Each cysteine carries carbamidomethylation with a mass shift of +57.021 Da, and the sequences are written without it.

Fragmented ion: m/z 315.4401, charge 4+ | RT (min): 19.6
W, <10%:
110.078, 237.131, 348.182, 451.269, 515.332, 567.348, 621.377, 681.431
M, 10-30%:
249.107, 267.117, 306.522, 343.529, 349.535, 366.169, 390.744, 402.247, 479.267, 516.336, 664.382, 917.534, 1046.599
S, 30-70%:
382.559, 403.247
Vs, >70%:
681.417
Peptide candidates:
1. LVEHVPGRPVR, firm, 99%
Modifications: none
Molecular formula: C56H95N19O14
Theoretical neutral mass: 1257.7306 Da
Explained intensity: 64%
Species: Mus musculus
Precursor neutral mass: 1257.731 Da
Residues the ladder does not order: P6-R11
Ions assigned:
m/z 681.42: y6
m/z 390.74: y7(2+)
m/z 917.53: y8
m/z 306.52: y8(3+)
m/z 1046.60: y9
m/z 349.54: y9(3+)
m/z 382.56: y10(3+)
m/z 479.27: b4
m/z 567.35: y5-NH3
m/z 664.38: y6-NH3
m/z 451.27: a4

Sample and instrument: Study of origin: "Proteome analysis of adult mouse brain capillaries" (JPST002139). Sample source (organism): Mus musculus. Recorded for this sample: time: adult. enzyme=trypsin. Mass spectrometer: TripleTOF 5600.